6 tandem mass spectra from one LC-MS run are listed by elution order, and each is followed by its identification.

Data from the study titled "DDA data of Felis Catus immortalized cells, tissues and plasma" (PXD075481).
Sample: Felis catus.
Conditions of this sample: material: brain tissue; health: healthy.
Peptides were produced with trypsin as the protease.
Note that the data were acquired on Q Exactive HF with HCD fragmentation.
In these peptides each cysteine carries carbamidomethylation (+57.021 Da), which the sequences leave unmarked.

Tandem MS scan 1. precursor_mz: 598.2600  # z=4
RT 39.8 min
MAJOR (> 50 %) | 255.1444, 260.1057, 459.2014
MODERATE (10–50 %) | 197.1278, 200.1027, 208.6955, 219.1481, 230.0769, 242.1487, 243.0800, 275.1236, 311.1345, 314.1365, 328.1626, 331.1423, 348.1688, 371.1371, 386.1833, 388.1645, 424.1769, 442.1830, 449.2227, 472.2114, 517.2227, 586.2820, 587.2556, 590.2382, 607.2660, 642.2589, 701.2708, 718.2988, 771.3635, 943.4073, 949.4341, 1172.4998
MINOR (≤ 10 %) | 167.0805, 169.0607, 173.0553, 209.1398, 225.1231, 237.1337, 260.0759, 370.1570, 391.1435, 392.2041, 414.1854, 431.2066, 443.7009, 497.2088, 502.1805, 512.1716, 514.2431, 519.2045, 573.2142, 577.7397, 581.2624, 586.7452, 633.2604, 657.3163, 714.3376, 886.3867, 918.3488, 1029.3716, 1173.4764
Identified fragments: 260.11 b2, 255.14 y2, 459.20 b4, 718.30 b6, 590.24 b5, 331.14 b3, 442.18 b4-NH3, 449.22 y4, 243.08 b2-NH3, 771.36 y8, 586.28 y5, 701.27 b6-NH3, 200.10 int. QA, 242.15 int. QL, 472.21 y10²⁺, 386.18 y8²⁺, 642.26 y14-NH3²⁺, 1172.50 y13, 230.08 int. GGD, 943.41 y10, 388.16 int. QMQ, 328.16 int. QAQ, 275.12 int. HH, 519.20 int. QMQM, 173.06 int. GD, 573.21 b5-NH3, 657.32 y6, 392.20 y3, 391.14 int. MQM, 443.70 y9²⁺, 886.39 y9, 586.75 y13²⁺, 237.13 y2-H2O, 714.34 y7, 577.74 y13-H2O²⁺, 431.21 a4
Candidates:
#1 MQAQMQMQLQGGDGDGGAHGHHV: 99%
Taxon: Felis catus

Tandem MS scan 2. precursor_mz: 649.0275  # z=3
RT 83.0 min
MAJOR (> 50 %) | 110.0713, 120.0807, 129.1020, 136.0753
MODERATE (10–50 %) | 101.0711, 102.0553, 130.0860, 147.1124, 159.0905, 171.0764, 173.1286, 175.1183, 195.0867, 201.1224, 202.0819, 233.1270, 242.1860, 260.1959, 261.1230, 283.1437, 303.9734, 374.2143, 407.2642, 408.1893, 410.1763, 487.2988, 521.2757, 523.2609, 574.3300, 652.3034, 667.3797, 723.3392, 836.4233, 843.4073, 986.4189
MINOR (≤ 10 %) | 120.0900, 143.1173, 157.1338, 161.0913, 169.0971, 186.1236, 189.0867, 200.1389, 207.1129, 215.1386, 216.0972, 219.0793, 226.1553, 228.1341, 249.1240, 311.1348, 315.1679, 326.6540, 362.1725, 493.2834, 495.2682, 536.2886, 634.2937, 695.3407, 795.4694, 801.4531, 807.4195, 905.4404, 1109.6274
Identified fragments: 129.10 y1-H2O, 120.08 F immonium, 136.08 Y immonium, 110.07 H immonium, 147.11 y1, 130.09 y1-NH3, 723.34 b7, 261.12 int. PY, 667.38 y5, 523.26 b5, 408.19 int. PYF, 652.30 b6, 195.09 b2, 410.18 b4, 260.20 y2, 233.13 int. PY-CO, 102.06 E immonium, 173.13 int. IS-CO, 201.12 int. IS, 407.26 y3, 202.08 int. SN, 836.42 b8, 521.28 int. PYFL, 242.19 y2-H2O, 216.10 int. TN, 1109.63 y9, 695.34 a7, 200.14 int. NI-CO, 795.47 y6, 228.13 int. NI, 905.44 b9-H2O, 634.29 b6-H2O, 315.17 int. ISN, 495.27 a5, 326.65 b6²⁺, 536.29 int. KPYF, 226.16 int. KP, 362.17 b7²⁺
Candidates:
#1 HGTNIEAISNLKPYFLK: 99%
Taxon: Felis catus
Probable co-eluting peptide: TSIDAYDNFDNISLAQR [z=3] - 175.12 y1, 189.09 b2, 374.21 y3, 487.30 y4, 574.33 y5, 801.45 y7

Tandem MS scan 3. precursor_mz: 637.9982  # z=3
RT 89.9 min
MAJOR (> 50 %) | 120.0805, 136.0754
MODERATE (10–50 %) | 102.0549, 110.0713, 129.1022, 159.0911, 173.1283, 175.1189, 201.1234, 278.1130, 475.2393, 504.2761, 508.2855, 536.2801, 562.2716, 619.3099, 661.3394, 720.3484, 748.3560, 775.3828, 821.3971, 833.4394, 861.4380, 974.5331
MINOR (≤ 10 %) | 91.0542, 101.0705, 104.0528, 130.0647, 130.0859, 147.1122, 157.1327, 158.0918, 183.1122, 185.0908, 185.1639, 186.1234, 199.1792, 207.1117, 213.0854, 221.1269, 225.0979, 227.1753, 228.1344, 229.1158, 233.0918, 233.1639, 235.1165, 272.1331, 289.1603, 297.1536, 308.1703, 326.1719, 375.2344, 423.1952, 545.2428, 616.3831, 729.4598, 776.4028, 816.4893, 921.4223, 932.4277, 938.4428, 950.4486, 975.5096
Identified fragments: 136.08 Y immonium, 562.27 y4, 110.07 H immonium, 175.12 y1, 861.44 b8, 536.28 b5, 775.38 y6, 974.53 b9, 661.34 y5, 475.24 y3, 508.29 a5, 159.09 W immonium, 748.36 b7, 201.12 a2, 278.11 int. YN, 272.13 y2-NH3, 213.09 int. PD, 938.44 y7, 158.09 y1-NH3, 423.20 int. DGLH, 289.16 y2, 308.17 int. GLH, 227.18 int. LI, 921.42 y7-NH3, 235.12 int. HP, 545.24 y4-NH3, 199.18 int. LI-CO, 229.12 b2, 326.17 int. PDL, 185.09 int. PD-CO
Candidates:
#1 LDGLHPDLIYNVSWNR: 98%
Taxon: Felis catus
Probable co-eluting peptide: KLFIGGLSFETTDESLR [z=3] - 375.23 y3, 504.28 y4, 616.38 b6, 720.35 y6, 729.46 b7, 816.49 b8, 821.40 y7

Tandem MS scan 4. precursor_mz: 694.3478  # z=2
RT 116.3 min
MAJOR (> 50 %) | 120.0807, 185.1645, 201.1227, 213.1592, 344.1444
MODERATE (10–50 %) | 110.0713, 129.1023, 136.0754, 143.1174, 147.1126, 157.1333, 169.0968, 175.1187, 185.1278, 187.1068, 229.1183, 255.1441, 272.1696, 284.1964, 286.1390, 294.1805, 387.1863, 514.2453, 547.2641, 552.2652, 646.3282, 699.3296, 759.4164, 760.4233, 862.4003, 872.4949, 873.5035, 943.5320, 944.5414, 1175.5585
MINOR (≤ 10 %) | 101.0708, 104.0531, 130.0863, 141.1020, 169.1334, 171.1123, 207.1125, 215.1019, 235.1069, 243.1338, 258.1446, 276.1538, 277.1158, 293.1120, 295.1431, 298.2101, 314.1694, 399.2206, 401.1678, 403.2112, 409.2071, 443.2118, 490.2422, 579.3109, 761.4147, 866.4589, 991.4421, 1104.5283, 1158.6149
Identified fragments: 120.08 F immonium, 185.16 a2, 213.16 b2, 136.08 Y immonium, 284.20 b3, 129.10 y1-H2O, 387.19 y3-H2O, 147.11 y1, 552.27 y4, 1175.56 y9, 862.40 y6, 699.33 y5, 991.44 y7, 314.17 int. ALE, 276.15 y2, 258.14 y2-H2O, 130.09 y1-NH3, 1104.53 y8, 298.21 int. LAL
Candidates:
#1 VLALEYFFEEK: 90%
Taxon: Felis catus

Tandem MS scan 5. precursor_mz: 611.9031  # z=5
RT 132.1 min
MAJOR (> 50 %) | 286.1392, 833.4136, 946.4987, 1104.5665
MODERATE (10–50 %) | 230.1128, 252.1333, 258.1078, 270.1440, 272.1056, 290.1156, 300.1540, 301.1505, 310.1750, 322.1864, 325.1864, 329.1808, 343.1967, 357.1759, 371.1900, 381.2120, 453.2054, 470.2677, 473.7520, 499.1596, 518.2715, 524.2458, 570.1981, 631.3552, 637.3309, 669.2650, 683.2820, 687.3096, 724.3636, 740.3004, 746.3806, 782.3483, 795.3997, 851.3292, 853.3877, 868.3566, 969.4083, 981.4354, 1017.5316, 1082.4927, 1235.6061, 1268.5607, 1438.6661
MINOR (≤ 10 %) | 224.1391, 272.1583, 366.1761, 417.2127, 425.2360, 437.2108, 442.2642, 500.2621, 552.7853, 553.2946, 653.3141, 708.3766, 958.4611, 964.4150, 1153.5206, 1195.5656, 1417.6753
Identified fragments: 833.41 y7, 1104.57 y10, 946.50 y8, 286.14 b3, 518.27 y4, 631.36 y5, 258.11 int. ADA, 1017.53 y9, 381.21 y3, 499.16 int. HMDD, 252.13 int. PTA-H2O, 746.38 y6, 357.18 b4, 310.18 y2, 272.11 int. AMS-H2O, 1235.61 y11, 453.21 int. SDLH, 270.14 int. PTA, 230.11 int. TQ, 1438.67 b14, 300.15 int. DAL, 290.12 int. AMS, 322.19 int. LHA, 371.19 int. ADAL, 473.75 y8²⁺, 329.18 a4, 343.20 int. LTQ, 301.15 int. TQA, 325.19 int. LTQ-H2O, 552.79 y10²⁺, 437.21 int. DLHA, 553.29 b6-H2O, 417.21 y7²⁺, 272.16 int. SAL, 653.31 b13-H2O²⁺, 366.18 int. DLH, 500.26 y9-H2O²⁺
Candidates:
#1 VADALTQAVAHMDDLPTAMSALSDLHAYK: 99%

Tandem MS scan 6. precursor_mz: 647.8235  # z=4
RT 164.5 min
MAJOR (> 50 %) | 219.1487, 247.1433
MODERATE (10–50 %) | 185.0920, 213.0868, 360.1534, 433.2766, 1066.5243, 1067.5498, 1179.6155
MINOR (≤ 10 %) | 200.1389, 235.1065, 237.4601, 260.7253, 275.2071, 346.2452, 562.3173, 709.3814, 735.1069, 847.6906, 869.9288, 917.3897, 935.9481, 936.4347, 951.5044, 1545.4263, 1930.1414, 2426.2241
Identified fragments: 219.15 a2, 247.14 b2, 213.09 int. PD, 360.15 int. PDF, 185.09 int. PD-CO, 433.28 y4, 1066.52 y9, 1179.62 y10, 951.50 y8, 275.21 y2, 562.32 y5, 709.38 y6, 235.11 int. SF, 869.93 y15²⁺, 346.25 y3, 200.14 int. AK
Candidates:
#1 FVIPDFMSFTSHIDELFESAKK: 90%
Taxon: Felis catus